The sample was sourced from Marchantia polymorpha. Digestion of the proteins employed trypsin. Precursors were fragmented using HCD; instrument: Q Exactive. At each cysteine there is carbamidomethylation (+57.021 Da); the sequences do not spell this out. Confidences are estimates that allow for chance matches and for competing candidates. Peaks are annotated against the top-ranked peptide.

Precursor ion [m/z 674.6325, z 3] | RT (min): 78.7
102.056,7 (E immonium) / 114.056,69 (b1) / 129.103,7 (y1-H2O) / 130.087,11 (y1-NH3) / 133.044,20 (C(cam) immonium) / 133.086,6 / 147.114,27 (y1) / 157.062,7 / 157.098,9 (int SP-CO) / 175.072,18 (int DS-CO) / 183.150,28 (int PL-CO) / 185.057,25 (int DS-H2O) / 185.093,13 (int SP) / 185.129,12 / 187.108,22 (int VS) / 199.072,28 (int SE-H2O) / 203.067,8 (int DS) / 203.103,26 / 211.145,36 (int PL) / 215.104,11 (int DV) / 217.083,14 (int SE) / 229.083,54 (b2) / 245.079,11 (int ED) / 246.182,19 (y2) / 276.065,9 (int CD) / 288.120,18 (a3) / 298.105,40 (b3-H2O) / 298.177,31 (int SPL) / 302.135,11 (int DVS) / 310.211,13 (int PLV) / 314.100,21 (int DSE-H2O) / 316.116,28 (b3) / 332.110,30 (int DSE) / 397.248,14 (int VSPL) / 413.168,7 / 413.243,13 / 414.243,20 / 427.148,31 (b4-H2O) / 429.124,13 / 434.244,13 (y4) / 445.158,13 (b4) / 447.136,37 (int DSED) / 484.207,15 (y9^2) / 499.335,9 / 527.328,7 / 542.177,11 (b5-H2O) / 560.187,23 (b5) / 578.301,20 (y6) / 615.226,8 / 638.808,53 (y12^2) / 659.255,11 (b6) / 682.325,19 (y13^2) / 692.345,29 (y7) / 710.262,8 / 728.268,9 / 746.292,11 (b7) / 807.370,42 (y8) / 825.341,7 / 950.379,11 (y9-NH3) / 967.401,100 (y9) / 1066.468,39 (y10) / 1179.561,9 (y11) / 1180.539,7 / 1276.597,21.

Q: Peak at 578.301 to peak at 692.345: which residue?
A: Between the peaks lies a gap of 114.044, matching asparagine (N), for which the residue mass is 114.043.

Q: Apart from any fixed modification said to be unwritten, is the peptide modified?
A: Yes. Present: acetylation on the N-terminus.

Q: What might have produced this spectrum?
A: (ac)-ADSEDVSPLVCDNGSGMVK
Match confidence: 99%

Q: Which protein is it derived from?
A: Actin (AXG93_763s1220, A0A176WPP5), residues 80 to 98; number of other genes with the same peptide: 1.